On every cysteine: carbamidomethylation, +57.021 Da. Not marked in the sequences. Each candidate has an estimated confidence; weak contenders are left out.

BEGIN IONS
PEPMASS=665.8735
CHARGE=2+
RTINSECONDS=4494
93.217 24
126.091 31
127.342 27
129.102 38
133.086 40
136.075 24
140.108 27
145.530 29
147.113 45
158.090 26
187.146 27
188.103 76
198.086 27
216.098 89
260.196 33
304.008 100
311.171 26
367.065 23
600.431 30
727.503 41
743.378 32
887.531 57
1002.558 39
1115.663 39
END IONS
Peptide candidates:
- NTLDCGLK[Propionyl]ILK | 85%
- something unlisted | 15%
PTMs: propionylation on K8; Chemical formula: C58H103N15O18S; Intensity explained: 54%; From protein: Tricarboxylate transport protein, mitochondrial (Slc25a1, Q8JZU2); Residues: 258-268; Protein's organism: Mus musculus
Peak identities:
mz,ion
216.10,b2
188.10,a2
887.53,y7
147.11,y1
727.50,y6
1002.56,y8
1115.66,y9
129.10,y1-H2O
260.20,y2
198.09,b2-H2O
311.17,b3-H2O

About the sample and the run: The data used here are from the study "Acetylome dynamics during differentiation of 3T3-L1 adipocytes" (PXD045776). In terms of species, the sample is from Mus musculus. Conditions of this sample: strain: 3T3-L1; material: differentiating adipocyte cells; extract: acetyl-lysine peptide immunoaffinity enrichment. The protease used was trypsin. Spectrometer: Q Exactive HF.